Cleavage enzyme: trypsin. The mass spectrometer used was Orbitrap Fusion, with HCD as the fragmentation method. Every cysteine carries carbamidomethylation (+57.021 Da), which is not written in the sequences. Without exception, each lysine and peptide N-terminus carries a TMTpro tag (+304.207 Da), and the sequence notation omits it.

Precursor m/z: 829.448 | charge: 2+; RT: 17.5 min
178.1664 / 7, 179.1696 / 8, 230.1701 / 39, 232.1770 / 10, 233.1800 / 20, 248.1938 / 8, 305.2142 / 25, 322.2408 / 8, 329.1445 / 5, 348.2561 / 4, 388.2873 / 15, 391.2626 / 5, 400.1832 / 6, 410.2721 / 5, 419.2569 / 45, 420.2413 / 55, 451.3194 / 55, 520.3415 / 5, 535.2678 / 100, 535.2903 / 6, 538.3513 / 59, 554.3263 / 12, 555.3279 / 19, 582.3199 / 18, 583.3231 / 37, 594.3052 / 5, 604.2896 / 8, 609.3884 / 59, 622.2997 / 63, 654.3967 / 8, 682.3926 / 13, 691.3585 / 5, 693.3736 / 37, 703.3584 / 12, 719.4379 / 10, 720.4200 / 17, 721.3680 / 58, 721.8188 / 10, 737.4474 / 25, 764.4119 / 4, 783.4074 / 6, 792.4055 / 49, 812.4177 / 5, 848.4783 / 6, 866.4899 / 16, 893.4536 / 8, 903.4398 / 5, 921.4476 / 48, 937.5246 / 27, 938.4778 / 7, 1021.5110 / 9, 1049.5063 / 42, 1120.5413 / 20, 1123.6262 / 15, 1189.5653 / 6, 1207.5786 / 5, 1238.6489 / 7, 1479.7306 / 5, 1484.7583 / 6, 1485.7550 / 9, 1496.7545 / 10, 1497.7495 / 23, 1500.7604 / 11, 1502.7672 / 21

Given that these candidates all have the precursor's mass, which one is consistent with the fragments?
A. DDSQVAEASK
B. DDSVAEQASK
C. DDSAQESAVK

Candidate B, DDSVAEQASK.

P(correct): 0.99
Ion assignments: 451.32 = y1, 538.35 = y2, 609.39 = y3, 737.45 = y4, 866.49 = y5, 937.52 = y6, 1123.63 = y8, 1238.65 = y9, 420.24 = b1, 535.27 = b2, 622.30 = b3, 721.37 = b4, 792.41 = b5, 921.45 = b6, 1049.51 = b7, 1120.54 = b8, 1207.58 = b9, 520.34 = y2-H2O, 719.44 = y4-H2O, 720.42 = y4-NH3, 848.48 = y5-H2O, 604.29 = b3-H2O, 703.36 = b4-H2O, 903.44 = b6-H2O, 1189.57 = b9-H2O, 594.31 = a3, 693.37 = a4, 764.41 = a5, 893.45 = a6, 1021.51 = a7, 329.14 = int(AEQ), 400.18 = int(AEQA), 305.21 = tag ion